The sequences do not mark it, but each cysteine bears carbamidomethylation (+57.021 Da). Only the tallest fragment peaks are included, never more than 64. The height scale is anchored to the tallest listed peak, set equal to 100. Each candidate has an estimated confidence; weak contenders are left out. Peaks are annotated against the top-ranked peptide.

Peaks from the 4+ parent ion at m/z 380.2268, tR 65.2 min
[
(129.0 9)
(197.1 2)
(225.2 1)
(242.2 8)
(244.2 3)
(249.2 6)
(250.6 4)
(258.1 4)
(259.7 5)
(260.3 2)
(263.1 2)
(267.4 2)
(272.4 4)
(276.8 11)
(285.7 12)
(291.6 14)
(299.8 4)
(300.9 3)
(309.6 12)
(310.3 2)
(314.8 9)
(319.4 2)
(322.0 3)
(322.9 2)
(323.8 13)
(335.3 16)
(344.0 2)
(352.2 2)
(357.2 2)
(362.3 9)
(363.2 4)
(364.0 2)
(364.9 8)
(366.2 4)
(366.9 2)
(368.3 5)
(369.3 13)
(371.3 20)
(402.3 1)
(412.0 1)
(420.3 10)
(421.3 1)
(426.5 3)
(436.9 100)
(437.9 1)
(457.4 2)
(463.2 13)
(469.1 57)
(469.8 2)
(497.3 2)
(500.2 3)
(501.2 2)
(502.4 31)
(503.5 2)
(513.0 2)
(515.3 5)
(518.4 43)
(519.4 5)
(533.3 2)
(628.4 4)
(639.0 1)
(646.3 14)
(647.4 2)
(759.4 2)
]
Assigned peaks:
518.4  y4+
259.7  y4++
291.6  y7+++ +ILK
502.4  y8++ +M
335.3  y8+++
369.3  y9+++ +T
469.1  y12+++ +KDG
242.2  b2+ +IK
515.3  b5+ +DGT
497.3  b5-H2O+
314.8  b6-H2O++
323.8  b6++ or y5++
371.3  b7-H2O++ or y6-H2O++
436.9  y7++ or b8++
646.3  b6+ or y5+
519.4  y4+ iso1
Likeliest peptide: IKDGTMILKPVFR
Probability correct: 99%
Mods: none; Chemical formula: C70H120N18O17S; Precursor mass error: -1.2 ppm; Explained intensity: 66%; Bond coverage: 6 of 12; Taxon: Staphylococcus aureus; Observed mass: 1516.878 Da

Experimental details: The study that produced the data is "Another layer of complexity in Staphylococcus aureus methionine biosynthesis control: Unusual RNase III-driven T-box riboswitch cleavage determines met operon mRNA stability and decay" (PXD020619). This sample is of Staphylococcus aureus subsp. aureus str. Newman origin. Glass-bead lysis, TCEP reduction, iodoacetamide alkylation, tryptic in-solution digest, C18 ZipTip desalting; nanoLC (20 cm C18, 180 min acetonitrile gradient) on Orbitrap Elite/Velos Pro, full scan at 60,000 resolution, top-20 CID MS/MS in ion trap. enzyme=trypsin. Fragmented by CID. The fragment scans are low resolution (about ±0.5 m/z).